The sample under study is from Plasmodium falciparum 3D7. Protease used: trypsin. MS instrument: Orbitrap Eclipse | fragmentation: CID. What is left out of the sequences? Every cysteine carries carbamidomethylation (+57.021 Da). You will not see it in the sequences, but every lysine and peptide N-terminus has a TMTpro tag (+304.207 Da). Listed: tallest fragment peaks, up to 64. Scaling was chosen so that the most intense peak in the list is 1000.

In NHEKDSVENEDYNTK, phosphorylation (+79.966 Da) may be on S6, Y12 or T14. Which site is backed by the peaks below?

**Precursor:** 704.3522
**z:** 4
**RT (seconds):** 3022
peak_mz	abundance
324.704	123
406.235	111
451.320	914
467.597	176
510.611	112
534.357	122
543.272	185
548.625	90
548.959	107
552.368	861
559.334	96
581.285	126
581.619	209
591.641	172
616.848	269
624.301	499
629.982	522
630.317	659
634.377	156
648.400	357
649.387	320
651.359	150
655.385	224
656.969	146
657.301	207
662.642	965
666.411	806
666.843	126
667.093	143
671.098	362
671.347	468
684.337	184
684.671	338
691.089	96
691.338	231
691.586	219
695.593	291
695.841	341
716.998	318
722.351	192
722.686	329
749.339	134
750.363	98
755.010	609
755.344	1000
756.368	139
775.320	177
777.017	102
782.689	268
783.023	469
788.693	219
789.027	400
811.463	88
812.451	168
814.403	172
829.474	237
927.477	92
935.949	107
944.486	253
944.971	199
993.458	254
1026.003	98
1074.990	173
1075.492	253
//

Ion(s) b10 3+ at 624.301, b11 3+ at 662.642 and b11 2+ at 993.458: match for S6, no match for Y12. Judged by y2 at 552.368, b11 3+ at 662.642 and y3 at 666.411, the fit is to S6 and not to T14. Modified at S6: NHEKDS[Phospho]VENEDYNTK.

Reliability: 0.99
Interpreted peaks: 451.320 [y1], 552.368 [y2], 666.411 [y3], 829.474 [y4], 559.334 [b4 2+], 616.848 [b5 2+], 814.403 [b8 2+], 543.272 [b8 3+], 581.285 [b9 3+], 935.949 [b10 2+], 624.301 [b10 3+], 993.458 [b11 2+], 662.642 [b11 3+], 1074.990 [b12 2+], 716.998 [b12 3+], 755.010 [b13 3+], 788.693 [b14 3+], 534.357 [y2-H2O], 648.400 [y3-H2O], 649.387 [y3-NH3], 324.704 [y3-H2O 2+], 811.463 [y4-H2O], 812.451 [y4-NH3], 406.235 [y4-H2O 2+], 927.477 [y5-NH3], 651.359 [b6-H3PO4 2+], 691.338 [b6-H2O 2+], 1026.003 [b12-H3PO4 2+], 581.619 [b9 3+ isotope], 755.344 [b13 3+ isotope], 789.027 [b14 3+ isotope], 1075.492 [b12 2+ isotope]